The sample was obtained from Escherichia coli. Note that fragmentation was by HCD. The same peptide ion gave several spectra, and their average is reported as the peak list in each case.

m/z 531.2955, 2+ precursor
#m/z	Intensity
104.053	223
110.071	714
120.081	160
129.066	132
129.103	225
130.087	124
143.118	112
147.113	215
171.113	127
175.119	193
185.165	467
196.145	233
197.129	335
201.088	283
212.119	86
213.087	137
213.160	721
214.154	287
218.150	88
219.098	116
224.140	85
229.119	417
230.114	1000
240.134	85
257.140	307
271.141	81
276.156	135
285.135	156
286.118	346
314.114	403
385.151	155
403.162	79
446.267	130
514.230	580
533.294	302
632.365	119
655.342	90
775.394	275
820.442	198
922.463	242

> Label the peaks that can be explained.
{"129.103": "y1-H2O", "130.087": "y1-NH3", "147.113": "y1", "214.154": "a2", "224.140": "b2-H2O", "276.156": "y2", "533.294": "y5", "632.365": "y6", "655.342": "b7-H2O", "820.442": "y8"}

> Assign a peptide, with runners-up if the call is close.
QISTVSGIEK - 0.99

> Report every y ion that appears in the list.
y1, y2, y5, y6 and y8.